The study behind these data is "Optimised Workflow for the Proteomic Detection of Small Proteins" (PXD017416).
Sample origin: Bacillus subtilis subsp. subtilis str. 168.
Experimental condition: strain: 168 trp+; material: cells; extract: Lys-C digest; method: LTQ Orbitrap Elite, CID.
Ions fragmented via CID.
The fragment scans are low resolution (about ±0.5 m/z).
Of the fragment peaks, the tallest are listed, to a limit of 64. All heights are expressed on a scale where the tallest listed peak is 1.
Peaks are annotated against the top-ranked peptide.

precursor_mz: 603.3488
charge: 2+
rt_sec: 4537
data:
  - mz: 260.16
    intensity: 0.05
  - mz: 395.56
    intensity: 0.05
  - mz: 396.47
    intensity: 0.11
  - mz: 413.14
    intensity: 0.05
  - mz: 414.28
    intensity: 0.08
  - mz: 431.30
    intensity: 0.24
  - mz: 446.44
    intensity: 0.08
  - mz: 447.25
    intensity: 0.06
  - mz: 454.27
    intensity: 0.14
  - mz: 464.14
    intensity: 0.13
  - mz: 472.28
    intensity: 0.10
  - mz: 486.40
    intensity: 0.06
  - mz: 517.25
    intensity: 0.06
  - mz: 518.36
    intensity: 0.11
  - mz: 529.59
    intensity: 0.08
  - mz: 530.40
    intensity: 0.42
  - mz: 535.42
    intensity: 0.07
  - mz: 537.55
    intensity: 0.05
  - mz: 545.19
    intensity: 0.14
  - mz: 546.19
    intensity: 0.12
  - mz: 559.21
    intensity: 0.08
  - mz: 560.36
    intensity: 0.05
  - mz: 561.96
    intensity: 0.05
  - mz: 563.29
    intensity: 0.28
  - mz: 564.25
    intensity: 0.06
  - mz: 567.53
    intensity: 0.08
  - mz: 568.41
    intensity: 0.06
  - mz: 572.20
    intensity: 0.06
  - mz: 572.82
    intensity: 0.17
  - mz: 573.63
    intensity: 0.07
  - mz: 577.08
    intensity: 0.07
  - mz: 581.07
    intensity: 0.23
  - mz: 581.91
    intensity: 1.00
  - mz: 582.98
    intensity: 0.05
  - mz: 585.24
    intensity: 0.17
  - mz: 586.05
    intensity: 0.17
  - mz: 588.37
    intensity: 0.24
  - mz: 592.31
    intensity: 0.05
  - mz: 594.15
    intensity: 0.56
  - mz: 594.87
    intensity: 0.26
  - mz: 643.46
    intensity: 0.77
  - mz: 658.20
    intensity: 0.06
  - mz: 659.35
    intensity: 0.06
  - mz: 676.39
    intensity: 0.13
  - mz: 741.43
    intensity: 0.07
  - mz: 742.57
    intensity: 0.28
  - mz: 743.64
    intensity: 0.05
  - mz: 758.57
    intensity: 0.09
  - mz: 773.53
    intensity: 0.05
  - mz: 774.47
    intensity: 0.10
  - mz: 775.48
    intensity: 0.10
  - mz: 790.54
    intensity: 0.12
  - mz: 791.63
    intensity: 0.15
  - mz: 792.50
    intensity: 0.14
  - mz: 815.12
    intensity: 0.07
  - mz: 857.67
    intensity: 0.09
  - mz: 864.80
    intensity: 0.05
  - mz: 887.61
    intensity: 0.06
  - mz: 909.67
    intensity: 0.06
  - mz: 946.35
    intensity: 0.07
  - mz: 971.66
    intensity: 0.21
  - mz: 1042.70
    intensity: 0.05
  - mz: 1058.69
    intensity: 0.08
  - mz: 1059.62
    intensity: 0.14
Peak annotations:
mz,ion
643.46,y5
594.15,precursor-H2O(2+)
530.40,y4
742.57,y6
563.29,b5
431.30,y3
971.66,y8
545.19,b5-H2O
1059.62,b9
676.39,b6
464.14,b4
775.48,b7
857.67,y7
414.28,y3-NH3
1058.69,y9
659.35,b6-NH3
486.40,y8(2+)
564.25,b5+i
743.64,y6+i
260.16,y2
1042.70,b9-NH3
Candidate sequences: {"FSNDVIVK(+43.01)IK": "probable, 90%"}
Elemental formula: C55H92N14O16
Calculated monoisotopic mass: 1204.6816 Da
Precursor error: +1.2 ppm
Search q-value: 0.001
Taxon: Bacillus subtilis
Neutral mass: 1204.683 Da